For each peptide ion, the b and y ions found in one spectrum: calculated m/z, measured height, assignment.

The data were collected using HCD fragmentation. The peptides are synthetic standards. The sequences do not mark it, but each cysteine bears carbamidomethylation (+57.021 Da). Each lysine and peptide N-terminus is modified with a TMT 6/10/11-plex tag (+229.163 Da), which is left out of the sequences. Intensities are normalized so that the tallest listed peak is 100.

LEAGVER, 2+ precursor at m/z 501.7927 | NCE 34
175.119 100 "y1"
304.162 3 "y2"
343.254 19 "b1"
460.251 5 "y4"
472.297 26 "b2"
531.289 31 "y5"
543.334 9 "b3"
600.355 40 "b4"
660.331 15 "y6"
699.424 34 "b5"
828.466 32 "b6"

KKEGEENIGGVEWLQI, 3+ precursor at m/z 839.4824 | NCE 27
132.102 2 "y1"
260.160 37 "y2"
373.245 11 "y3"
537.368 3 "b3²⁺"
559.324 4 "y4"
587.428 2 "b1"
630.400 4 "b5²⁺"
694.921 3 "b6²⁺"
751.943 4 "b7²⁺"
808.485 13 "b8²⁺"
836.995 7 "b9²⁺"
865.506 11 "b10²⁺"
915.040 26 "b11²⁺"
979.562 100 "b12²⁺"
1014.562 2 "y9"
1072.601 47 "b13²⁺"
1129.143 39 "b14²⁺"

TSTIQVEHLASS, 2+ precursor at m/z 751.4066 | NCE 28
193.082 2 "y2"
331.218 2 "b1"
377.203 1 "y4"
514.262 10 "y5"
519.298 2 "b3"
563.309 100 "b8²⁺"
619.851 90 "b9²⁺"
632.382 5 "b4"
643.305 3 "y6"
655.369 99 "b10²⁺"
698.885 38 "b11²⁺"
760.440 10 "b5"
859.509 11 "b6"
988.551 32 "b7"

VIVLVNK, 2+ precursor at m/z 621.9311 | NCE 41
329.239 100 "b1"
376.276 32 "y1"
442.323 80 "b2"
490.319 49 "y2"
541.391 73 "b3"
589.387 38 "y3"
654.475 50 "b4"
702.471 35 "y4"
753.544 17 "b5"
801.540 24 "y5"
867.586 4 "b6"
914.624 22 "y6"

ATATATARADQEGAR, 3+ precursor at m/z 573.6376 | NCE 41
175.119 73 "y1"
246.156 4 "y2"
301.207 23 "b1"
303.178 68 "y3"
402.255 17 "b2"
432.220 12 "y4"
451.726 3 "y8²⁺"
473.292 37 "b3"
487.285 16 "b8²⁺"
522.804 5 "b9²⁺"
537.768 2 "y10²⁺"
560.279 84 "y5"
580.317 100 "b10²⁺"
623.810 5 "y12²⁺"
644.346 24 "b11²⁺"
645.377 41 "b5"
659.329 7 "y13²⁺"
675.306 21 "y6"
708.868 22 "b12²⁺"
709.853 20 "y14²⁺"
737.378 34 "b13²⁺"
772.897 20 "b14²⁺"
817.462 5 "b7"

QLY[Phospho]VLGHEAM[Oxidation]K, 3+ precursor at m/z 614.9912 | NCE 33
262.159 1 "y2²⁺"
297.678 2 "y3²⁺"
358.229 14 "b1"
376.276 35 "y1"
430.729 54 "y5²⁺"
459.239 36 "y6²⁺"
471.313 11 "b2"
515.781 9 "y7²⁺"
523.311 25 "y2"
560.791 85 "b7²⁺"
565.315 3 "y8²⁺"
625.313 100 "b8²⁺"
660.831 37 "b9²⁺"
714.343 17 "b3"
723.391 46 "y4"
734.349 6 "b10²⁺"
743.372 9 "y10²⁺"
813.411 37 "b4"
860.450 2 "y5"
917.471 6 "y6"
926.495 39 "b5"
983.516 53 "b6"
1120.575 2 "b7"

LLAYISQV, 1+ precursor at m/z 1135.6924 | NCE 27
246.145 1 "y2"
333.177 2 "y3"
343.254 18 "b1"
456.338 29 "b2"
527.375 50 "b3"
609.324 1 "y5"
690.439 86 "b4"
793.445 3 "y7"
803.523 100 "b5"
890.555 38 "b6"
1018.613 27 "b7"

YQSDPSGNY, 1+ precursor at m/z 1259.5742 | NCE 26
393.234 5 "b1"
521.292 10 "b2"
537.230 4 "y5"
608.324 6 "b3"
723.351 100 "b4"
820.404 1 "b5"
867.348 2 "y8"
907.436 4 "b6"
964.457 4 "b7"
1078.500 11 "b8"

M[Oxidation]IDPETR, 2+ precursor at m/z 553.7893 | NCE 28
175.119 4 "y1"
276.167 31 "y2"
377.206 3 "b1"
502.262 100 "y4"
605.317 52 "b3"
730.373 1 "y6"
831.412 10 "b5"
932.460 1 "b6"